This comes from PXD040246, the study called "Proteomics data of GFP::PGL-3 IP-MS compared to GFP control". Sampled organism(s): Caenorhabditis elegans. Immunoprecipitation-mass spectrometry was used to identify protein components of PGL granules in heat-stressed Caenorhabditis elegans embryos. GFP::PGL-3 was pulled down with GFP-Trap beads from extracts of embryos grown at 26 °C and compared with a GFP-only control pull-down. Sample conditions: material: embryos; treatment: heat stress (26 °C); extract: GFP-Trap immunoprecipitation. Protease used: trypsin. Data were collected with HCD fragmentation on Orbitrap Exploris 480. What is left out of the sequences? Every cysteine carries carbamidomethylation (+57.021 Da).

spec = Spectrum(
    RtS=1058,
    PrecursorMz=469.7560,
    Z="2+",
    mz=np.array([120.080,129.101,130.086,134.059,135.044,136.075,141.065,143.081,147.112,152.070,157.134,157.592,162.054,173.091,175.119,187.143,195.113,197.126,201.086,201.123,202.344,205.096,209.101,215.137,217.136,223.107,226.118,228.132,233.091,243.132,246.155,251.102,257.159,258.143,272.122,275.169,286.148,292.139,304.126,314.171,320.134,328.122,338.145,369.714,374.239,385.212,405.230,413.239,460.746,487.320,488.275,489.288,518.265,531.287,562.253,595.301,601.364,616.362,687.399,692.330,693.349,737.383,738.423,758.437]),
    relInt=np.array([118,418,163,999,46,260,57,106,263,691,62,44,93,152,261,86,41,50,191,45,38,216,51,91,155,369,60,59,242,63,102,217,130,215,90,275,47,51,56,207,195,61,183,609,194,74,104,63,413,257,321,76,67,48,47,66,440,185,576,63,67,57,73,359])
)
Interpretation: EAHLEIAR
Confidence in the match: 0.99
Chemical formula: C40H67N13O13
Mass error: -0.7 ppm
Explained intensity: 27%
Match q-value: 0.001
Source protein: NADH dehydrogenase [ubiquinone] 1 beta subcomplex subunit 11, mitochondrial (ndub-11, O44509)
Position in protein: 138-145
Measured neutral mass: 937.497 Da
Stretches of unproven order: E5-I6
Explained peaks:
| m/z | ion |
|---|---|
| 173.091 | a2 |
| 175.119 | y1 |
| 201.086 | b2 |
| 226.118 | b4²⁺ |
| 246.155 | y2 |
| 314.171 | int EIA |
| 320.134 | b3-H2O |
| 338.145 | b3 |
| 369.714 | y6²⁺ |
| 405.230 | y7²⁺ |
| 460.746 | parent-H2O²⁺ |
| 601.364 | y5 |
| 693.349 | b6 |
| 738.423 | y6 |